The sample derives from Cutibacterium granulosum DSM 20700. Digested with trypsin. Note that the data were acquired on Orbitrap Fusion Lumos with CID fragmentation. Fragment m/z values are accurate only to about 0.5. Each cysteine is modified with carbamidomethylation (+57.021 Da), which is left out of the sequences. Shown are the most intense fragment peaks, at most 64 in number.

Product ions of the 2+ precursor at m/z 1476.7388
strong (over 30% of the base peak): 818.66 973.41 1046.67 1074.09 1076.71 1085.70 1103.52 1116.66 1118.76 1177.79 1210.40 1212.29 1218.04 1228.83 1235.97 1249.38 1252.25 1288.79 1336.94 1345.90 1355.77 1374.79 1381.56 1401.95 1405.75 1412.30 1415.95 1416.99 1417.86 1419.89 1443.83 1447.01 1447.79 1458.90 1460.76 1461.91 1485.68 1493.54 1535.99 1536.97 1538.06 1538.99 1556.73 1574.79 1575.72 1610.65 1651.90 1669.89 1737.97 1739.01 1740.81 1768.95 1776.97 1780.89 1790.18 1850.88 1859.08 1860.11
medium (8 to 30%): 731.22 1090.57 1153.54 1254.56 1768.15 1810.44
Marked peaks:
* 731.22 = y7
* 818.66 = y8
* 1046.67 = y10
* 1103.52 = y11
* 1254.56 = y23-H2O(2+) or y23-NH3(2+)
* 1574.79 = y15
* 1575.72 = y15 13C
* 1737.97 = y16
* 1739.01 = y16 13C
* 1850.88 = y17
Rank 1: LQGELGFEDLLYDDQIGEVSIVGVGMR - high, 90%
Modifications: none
Calculated monoisotopic mass: 2951.4586 Da
Precursor neutral mass: 2951.463 Da
Order not fixed by the main ion series: L1-L10, D13-I16, E18-V19, I21-R27